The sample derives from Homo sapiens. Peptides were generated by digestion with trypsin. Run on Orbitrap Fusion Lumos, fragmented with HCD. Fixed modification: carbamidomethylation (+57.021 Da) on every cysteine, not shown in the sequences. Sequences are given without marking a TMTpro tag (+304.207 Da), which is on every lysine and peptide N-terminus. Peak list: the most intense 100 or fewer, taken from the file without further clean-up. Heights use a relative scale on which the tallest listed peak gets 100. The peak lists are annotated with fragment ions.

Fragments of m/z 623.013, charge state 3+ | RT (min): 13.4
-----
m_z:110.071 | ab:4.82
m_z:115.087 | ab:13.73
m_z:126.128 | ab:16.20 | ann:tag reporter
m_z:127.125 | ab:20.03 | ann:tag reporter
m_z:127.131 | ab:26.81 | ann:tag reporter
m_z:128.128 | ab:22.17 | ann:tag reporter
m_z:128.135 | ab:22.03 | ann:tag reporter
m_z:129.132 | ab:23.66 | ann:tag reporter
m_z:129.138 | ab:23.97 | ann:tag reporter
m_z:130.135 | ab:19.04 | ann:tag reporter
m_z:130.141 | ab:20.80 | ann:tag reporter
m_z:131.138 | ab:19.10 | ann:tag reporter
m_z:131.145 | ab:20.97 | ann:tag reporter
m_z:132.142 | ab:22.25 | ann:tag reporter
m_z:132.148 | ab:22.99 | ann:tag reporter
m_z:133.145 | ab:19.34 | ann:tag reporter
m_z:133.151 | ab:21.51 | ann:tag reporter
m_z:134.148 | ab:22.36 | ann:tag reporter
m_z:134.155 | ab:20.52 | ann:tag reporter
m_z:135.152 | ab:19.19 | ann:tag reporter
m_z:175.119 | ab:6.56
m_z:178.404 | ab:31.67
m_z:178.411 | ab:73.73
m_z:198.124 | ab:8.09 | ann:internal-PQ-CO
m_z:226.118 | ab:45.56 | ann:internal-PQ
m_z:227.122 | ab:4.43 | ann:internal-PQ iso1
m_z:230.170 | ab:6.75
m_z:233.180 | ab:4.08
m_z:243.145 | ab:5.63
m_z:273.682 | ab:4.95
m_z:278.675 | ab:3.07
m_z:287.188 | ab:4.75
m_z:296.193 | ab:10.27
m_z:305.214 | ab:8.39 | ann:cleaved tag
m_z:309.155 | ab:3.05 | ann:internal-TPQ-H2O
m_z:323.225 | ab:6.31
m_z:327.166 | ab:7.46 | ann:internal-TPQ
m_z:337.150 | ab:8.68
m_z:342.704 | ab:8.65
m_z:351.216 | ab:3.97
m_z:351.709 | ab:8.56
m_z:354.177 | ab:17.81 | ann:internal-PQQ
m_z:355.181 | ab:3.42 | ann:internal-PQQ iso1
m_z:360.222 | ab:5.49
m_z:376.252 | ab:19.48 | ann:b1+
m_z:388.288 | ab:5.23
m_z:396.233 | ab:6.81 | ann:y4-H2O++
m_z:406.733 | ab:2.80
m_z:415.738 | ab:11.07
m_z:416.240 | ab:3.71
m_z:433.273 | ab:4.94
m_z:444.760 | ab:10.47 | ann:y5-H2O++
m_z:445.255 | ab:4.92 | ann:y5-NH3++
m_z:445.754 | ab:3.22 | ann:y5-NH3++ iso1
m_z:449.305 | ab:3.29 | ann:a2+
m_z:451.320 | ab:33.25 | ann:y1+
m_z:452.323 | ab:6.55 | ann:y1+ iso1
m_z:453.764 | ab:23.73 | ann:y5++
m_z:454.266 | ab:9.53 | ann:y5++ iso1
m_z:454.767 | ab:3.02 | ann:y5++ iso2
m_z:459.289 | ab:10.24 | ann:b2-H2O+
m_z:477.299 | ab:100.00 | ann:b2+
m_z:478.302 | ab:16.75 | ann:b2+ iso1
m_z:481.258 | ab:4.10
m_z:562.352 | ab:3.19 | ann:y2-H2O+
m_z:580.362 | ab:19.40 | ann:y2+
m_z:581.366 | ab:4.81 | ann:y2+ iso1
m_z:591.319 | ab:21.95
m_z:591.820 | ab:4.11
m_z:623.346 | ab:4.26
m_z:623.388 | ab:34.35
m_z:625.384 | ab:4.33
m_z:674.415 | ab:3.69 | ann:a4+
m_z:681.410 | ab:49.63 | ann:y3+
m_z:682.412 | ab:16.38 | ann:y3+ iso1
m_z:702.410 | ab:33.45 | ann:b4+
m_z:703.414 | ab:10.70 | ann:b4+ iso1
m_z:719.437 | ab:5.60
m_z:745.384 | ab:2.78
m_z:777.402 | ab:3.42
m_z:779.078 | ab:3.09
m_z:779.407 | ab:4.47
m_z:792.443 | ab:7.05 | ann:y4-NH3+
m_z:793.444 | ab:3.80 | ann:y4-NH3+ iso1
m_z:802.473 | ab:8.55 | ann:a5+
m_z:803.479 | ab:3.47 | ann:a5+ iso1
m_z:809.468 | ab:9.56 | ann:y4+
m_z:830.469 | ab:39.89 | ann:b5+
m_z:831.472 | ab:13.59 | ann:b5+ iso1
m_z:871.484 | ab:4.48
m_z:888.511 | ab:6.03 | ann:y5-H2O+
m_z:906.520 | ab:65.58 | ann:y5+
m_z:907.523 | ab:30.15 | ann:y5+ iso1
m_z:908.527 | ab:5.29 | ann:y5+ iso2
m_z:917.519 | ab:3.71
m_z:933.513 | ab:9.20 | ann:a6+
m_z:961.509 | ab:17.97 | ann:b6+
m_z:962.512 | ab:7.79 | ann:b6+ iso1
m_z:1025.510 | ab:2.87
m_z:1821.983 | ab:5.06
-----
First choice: ATPQQMPQTEK [99%]
Modifications: only the fixed ones
Theoretical neutral mass: 1866.0166 Da
Share of listed intensity explained: 76%
Backbone bonds with an ion: 9 of 10
Organism: Homo sapiens
Order not fixed by the main ion series: P3-Q4